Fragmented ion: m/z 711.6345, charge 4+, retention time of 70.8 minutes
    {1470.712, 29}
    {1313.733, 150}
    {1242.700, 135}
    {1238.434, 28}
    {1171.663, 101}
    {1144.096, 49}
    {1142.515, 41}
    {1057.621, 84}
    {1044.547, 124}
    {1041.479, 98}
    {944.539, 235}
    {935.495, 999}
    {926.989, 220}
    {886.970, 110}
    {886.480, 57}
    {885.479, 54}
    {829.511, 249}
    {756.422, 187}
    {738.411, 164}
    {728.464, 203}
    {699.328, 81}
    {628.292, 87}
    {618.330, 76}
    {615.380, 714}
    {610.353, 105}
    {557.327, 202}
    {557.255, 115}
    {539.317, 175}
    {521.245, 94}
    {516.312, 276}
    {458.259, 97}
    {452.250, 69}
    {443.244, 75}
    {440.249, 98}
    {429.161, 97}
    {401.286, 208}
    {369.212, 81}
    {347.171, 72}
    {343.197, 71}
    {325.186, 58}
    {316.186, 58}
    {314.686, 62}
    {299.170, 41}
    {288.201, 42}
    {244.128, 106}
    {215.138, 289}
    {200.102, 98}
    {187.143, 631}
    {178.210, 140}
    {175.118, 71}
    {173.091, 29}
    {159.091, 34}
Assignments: 175.12 [y1+ +R], 288.20 [y2+ +L], 401.29 [y3+ +L], 516.31 [y4+ +D], 615.38 [y5+ +V], 728.46 [y6+ +I], 829.51 [y7+ +T], 944.54 [y8+ +D], 1057.62 [y9+ +L], 1171.66 [y10+ +N], 1242.70 [y11+ +A], 1313.73 [y12+ +A], 886.97 [y16++], 935.50 [y17++ +P], 1044.55 [y19++ +FA], 1144.10 [y21++ +AQ], 215.14 [b2+ +TL], 316.19 [b3+ +T], 458.26 [b5+ +AA], 557.33 [b6+ +V], 756.42 [b8+ +AQ], 926.99 [y17-NH3++], 369.21 [b4-H2O+], 440.25 [b5-H2O+], 539.32 [b6-H2O+], 610.35 [b7-H2O+], 738.41 [b8-H2O+], 885.48 [b9-H2O+], 187.14 [a2+], 173.09 [internal TA], 200.10 [internal AQ], 244.13 [internal DK], 299.17 [internal VAQ], 343.20 [internal TAAV], 347.17 [internal AQF], 429.16 [internal PSED], 557.26 [internal PSEDK], 628.29 [internal PSEDKA], 886.48 [b9-H2O+ isotope]
Top candidate: TLTAAVAQFAPSEDKAANLDTIVDLLR
Certainty: very high
Chemical formula: C125H207N33O42
Mass error: +0.4 ppm
Bonds covered: 19 of 26
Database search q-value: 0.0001
Source protein: Nitrilase/cyanide hydratase and apolipoprotein N-acyltransferase (MSMEG_3347, A0QXL6)
Protein positions: 2-28
Organism: Mycolicibacterium smegmatis
Measured neutral mass: 2842.509 Da

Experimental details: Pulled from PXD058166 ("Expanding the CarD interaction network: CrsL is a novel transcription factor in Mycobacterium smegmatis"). The analysed material came from Mycolicibacterium smegmatis. Experimental condition: material: cells; genotype: ApeB-FLAG; treatment: anhydrotetracycline induction; dose: 10 ng/mL anhydrotetracycline; time: stationary phase (24 h); medium: Middlebrook 7H9 with 0.2% glycerol and 0.05% Tween 80; extract: anti-FLAG immunoprecipitation eluate. The sample was digested using trypsin. Instrument: Orbitrap Fusion Lumos; fragmentation: HCD.